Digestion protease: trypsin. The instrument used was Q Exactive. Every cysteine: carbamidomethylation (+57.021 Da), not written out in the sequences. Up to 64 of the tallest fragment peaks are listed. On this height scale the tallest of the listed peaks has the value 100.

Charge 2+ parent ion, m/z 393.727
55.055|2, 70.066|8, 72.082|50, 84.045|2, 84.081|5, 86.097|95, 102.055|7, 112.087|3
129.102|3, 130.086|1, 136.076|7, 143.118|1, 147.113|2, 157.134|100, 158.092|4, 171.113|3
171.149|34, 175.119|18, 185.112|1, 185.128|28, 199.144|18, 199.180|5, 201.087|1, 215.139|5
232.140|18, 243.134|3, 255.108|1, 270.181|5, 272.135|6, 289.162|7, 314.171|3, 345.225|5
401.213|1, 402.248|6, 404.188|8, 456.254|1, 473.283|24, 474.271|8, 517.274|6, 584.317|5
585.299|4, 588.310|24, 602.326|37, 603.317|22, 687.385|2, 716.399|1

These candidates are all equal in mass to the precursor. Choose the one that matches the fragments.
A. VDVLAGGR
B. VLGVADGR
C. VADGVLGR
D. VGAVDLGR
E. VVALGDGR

Choice E (VVALGDGR).

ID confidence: 0.95
Labelled peaks: y1 +R = 175.119, y2 +G = 232.140, y4 +GD = 404.188, y5 +L = 517.274, y6 +A = 588.310, y7 +V = 687.385, b2 +VV = 199.144, b3 +A = 270.181, y1-NH3 = 158.092, a2 = 171.149, internal VA-CO = 143.118, internal VA = 171.113, Imm-V = 72.082, Imm-L/I = 86.097, Imm-R-NH3 = 112.087
Apparently also in the isolation window: ALEAINR (2+, m/z 393.73): b2 = 185.128, y2 = 289.162, b3 = 314.171, y3 = 402.248, y4 = 473.283, y5 = 602.326